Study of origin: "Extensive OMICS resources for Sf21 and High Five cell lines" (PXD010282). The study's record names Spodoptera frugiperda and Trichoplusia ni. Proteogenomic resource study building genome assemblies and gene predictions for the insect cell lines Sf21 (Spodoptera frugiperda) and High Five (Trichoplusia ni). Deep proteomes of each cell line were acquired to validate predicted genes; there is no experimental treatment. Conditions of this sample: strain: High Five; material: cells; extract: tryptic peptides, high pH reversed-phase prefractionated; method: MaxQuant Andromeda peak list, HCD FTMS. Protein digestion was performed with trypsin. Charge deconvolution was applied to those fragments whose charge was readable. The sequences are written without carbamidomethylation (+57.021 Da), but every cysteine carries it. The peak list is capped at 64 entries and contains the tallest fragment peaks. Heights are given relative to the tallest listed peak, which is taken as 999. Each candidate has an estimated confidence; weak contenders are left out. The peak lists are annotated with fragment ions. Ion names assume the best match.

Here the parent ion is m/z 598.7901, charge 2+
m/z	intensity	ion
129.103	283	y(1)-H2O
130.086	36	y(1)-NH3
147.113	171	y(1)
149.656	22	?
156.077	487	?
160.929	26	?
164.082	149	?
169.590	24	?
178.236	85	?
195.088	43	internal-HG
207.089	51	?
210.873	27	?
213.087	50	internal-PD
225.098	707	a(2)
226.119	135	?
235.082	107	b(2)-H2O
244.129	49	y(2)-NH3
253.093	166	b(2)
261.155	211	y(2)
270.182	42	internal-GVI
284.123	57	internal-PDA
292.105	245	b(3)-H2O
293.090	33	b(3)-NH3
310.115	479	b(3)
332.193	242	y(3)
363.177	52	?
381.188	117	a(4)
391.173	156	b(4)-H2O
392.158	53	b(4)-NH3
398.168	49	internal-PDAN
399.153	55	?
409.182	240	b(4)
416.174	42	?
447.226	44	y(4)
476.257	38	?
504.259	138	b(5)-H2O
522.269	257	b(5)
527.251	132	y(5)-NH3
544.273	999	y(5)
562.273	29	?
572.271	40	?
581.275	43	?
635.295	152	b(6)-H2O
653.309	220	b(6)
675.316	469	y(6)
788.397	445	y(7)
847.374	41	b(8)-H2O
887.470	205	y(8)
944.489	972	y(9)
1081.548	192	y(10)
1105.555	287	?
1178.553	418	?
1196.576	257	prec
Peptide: N(+0.98)HGVIMPDANK (0.99)
PTMs: deamidation on N1
Monoisotopic mass: 1195.5656 Da
Error: +0.1 ppm
Cleavages seen: 10 of 10
Observed mass: 1195.566 Da
Order not fixed by the main ion series: none